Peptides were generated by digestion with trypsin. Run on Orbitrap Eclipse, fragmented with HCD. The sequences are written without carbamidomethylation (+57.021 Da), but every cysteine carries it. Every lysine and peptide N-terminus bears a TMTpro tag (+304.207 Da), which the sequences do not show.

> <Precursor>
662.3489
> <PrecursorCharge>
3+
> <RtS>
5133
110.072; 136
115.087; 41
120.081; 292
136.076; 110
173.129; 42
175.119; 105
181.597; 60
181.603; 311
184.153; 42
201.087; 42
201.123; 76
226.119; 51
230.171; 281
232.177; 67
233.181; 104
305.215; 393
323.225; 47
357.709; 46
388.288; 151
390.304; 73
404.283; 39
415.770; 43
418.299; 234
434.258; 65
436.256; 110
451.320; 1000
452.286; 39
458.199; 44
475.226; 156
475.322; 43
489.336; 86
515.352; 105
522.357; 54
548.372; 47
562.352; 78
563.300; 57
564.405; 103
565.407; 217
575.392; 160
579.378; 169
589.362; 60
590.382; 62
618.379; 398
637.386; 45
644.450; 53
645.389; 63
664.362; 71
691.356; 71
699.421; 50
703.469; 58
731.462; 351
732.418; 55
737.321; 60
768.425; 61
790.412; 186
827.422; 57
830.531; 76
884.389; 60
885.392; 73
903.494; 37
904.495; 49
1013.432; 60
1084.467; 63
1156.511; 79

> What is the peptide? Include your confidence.
IAELVAAEFFDQGDR - 99%

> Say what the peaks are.
120.08  Imm-F
175.12  y(1)+
305.22  tag ion
390.30  a(1)+
418.30  b(1)+
458.20  y(4)-NH3+
475.23  y(4)+
489.34  b(2)+
590.38  a(3)+
618.38  b(3)+
703.47  a(4)+
731.46  b(4)+
737.32  y(6)+
830.53  b(5)+
884.39  y(7)+
1013.43  y(8)+
1084.47  y(9)+

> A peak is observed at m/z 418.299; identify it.
Ion b(1)+ is the peak at m/z 418.299: the first residue (I), charge 1+.

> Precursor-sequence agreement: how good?
The m/z calculates to 662.3482, so the error is +1.1 ppm.

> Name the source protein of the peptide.
cGMP-specific 3',5'-cyclic phosphodiesterase (Pde5a, Q8CG03), residues 768 to 782.

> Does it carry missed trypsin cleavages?
Count: 0.